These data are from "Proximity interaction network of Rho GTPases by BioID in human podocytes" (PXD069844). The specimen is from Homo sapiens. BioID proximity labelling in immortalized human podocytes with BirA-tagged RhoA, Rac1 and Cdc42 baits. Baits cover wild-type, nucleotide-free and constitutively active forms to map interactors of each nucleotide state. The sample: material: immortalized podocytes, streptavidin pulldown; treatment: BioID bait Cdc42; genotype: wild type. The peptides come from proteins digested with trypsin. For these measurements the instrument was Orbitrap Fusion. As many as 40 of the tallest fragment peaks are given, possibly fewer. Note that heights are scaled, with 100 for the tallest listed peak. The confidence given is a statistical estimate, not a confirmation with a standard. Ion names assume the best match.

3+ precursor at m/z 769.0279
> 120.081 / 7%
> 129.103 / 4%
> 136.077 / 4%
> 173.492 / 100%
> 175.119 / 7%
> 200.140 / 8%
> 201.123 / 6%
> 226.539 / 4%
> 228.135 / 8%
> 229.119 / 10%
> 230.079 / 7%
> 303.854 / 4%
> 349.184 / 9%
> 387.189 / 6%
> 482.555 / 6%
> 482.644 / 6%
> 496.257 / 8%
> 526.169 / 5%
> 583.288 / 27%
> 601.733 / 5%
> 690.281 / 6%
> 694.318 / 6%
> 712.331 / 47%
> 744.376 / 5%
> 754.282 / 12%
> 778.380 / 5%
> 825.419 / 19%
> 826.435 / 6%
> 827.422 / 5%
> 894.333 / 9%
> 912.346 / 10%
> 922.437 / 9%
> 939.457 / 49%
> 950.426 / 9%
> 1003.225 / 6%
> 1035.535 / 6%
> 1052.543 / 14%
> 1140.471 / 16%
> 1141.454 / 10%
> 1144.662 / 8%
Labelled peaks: 175.119 is y1+ +R, 349.184 is y3+ +SS, 496.257 is y4+ +F, 583.288 is y5+ +S, 712.331 is y6+ +E, 825.419 is y7+ +I, 939.457 is y8+ +N, 1052.543 is y9+ +I, 526.169 is b5+, 754.282 is b7+ +DI, 912.346 is b9+ +SA, 1140.471 is b11+ +ID, 694.318 is y6-H2O+, 922.437 is y8-NH3+, 1035.535 is y9-NH3+, 690.281 is b7-CH4SO+, 894.333 is b9-H2O+, 200.140 is int. IN-CO, 201.123 is int. IS, 228.135 is int. IN, 229.119 is int. DI, 387.189 is int. DISA, 120.081 is immonium F
Peptide candidates:
1. SSM(ox)GM(ox)DISAIDLINIESFSSR [0.99]
Mods: oxidation on M3 and oxidation on M5; Elemental formula: C95H157N25O37S2; Calculated monoisotopic mass: 2304.0614 Da; Mass error: +0.2 ppm; Share of listed intensity explained: 61%; Bonds covered: 12 of 20; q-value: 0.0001; From protein: Nucleolar protein 56 (NOP56, O00567); Species: Homo sapiens; Neutral mass: 2304.062 Da